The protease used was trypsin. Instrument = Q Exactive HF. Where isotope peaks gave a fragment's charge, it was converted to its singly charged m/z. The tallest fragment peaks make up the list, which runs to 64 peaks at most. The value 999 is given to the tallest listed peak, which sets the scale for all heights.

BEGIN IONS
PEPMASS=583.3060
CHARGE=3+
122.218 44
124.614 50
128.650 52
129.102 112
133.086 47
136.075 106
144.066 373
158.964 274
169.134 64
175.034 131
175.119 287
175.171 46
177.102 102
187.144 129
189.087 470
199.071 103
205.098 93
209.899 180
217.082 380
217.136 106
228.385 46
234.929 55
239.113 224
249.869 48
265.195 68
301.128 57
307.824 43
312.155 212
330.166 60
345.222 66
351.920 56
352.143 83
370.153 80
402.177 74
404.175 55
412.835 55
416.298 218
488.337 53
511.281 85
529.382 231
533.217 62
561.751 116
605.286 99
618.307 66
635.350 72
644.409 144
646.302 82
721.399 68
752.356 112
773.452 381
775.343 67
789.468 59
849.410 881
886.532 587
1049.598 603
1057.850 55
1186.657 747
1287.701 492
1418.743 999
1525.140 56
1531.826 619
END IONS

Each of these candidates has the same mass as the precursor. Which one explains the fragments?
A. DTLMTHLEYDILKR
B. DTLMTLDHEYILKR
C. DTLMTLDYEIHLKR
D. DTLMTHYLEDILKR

D - DTLMTHYLEDILKR. b and y ions that find a matching peak: 12 for A, 10 for B, 8 for C and 14 for D.

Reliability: 99%
Assignments: {"175.119": "y1+", "416.298": "y3+", "529.382": "y4+", "265.195": "y4++", "644.409": "y5+", "773.452": "y6+", "886.532": "y7+", "1049.598": "y8+", "1186.657": "y9+", "1287.701": "y10+", "1418.743": "y11+", "1531.826": "y12+", "511.281": "y12+++", "217.082": "b2+", "330.166": "b3+", "635.350": "y10-H2O++", "199.071": "b2-H2O+", "312.155": "b3-H2O+", "189.087": "a2+", "239.113": "internal-TH", "301.128": "internal-HY", "352.143": "internal-MTH-H2O", "370.153": "internal-MTH", "402.177": "internal-THY", "533.217": "internal-MTHY", "136.075": "immonium Y"}